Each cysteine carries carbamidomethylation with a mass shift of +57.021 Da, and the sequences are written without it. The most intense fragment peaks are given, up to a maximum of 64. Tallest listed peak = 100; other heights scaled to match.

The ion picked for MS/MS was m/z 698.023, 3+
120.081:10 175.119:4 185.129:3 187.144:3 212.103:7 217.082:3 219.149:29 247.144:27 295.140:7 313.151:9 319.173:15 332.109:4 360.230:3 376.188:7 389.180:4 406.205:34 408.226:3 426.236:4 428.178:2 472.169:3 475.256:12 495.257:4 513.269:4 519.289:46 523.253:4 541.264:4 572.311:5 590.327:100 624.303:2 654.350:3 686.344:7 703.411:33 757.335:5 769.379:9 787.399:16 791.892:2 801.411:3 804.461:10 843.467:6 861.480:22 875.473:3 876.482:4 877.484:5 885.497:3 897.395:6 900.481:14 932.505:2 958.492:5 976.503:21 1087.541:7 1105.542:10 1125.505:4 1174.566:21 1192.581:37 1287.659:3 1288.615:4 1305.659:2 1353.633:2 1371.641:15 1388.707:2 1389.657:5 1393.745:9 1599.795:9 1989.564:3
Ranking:
- VFLDPNTLSEDGTIALSGSR | high
Modifications: none | Molecular formula: C90H146N24O33 | Explained intensity: 86% | Cleavages seen: 16 of 19 | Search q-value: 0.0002 | Measured neutral mass: 2091.047 Da
Peaks accounted for: 175.119: y1, 319.173: y3, 406.205: y4, 519.289: y5, 590.327: y6, 703.411: y7, 804.461: y8, 861.480: y9, 976.503: y10, 1105.542: y11, 1192.581: y12, 1305.659: y13, 247.144: b2, 360.230: b3, 475.256: b4, 572.311: b5, 787.399: b7, 900.481: b8, 1288.615: b12, 1389.657: b13, 389.180: y4-NH3, 843.467: y9-H2O, 958.492: y10-H2O, 1087.541: y11-H2O, 1174.566: y12-H2O, 1287.659: y13-H2O, 1388.707: y14-H2O, 1599.795: y16-H2O, 1371.641: b13-H2O, 219.149: a2, 185.129: int. IA, 212.103: int. PN, 217.082: int. SE, 295.140: int. PNT-H2O, 313.151: int. PNT, 332.109: int. SED, 376.188: int. FLD, 426.236: int. PNTL, 428.178: int. DPNT, 513.269: int. PNTLS, 120.081: imm. F

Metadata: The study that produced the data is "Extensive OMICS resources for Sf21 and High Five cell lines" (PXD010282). Species listed for the study: Spodoptera frugiperda and Trichoplusia ni. Experimental condition: strain: High Five; material: cells; extract: tryptic peptides, high pH reversed-phase prefractionated; method: MaxQuant Andromeda peak list, HCD FTMS. Protease: trypsin. The peak lists were processed by MaxQuant, which moves fragments of known charge to their 1+ m/z.